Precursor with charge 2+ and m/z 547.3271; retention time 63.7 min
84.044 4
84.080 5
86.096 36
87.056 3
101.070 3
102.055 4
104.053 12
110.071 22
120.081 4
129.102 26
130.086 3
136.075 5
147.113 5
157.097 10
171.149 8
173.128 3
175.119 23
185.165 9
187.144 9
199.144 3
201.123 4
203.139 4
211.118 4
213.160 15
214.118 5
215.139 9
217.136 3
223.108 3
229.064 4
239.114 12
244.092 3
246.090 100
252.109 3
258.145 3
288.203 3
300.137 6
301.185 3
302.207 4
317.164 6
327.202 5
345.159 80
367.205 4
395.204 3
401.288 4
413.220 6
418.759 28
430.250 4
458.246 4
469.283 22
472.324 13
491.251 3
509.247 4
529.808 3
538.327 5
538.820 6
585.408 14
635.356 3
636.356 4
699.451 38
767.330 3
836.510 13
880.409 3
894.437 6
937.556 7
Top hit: GVTHNIALLR (prob. 99%)
Modified residues: none; Share of listed intensity explained: 45%; Bond coverage: 8 of 9; Organism: Homo sapiens; Neutral mass: 1092.640 Da
Matched peaks:
175.12	y1
288.20	y2
401.29	y3
472.32	y4
585.41	y5
699.45	y6
836.51	y7
418.76	y7++
937.56	y8
469.28	y8++
157.10	b2
258.15	b3
395.20	b4
509.25	b5
129.10	a2
538.33	precursor-H2O++
173.13	internal VT-CO
201.12	internal VT
211.12	internal TH-CO
239.11	internal TH
252.11	internal HN
86.10	Imm-L/I
87.06	Imm-N
110.07	Imm-H

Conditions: Species in the dataset: Homo sapiens and Mus musculus. The enzyme used for digestion was trypsin. The measurements were made on Q Exactive.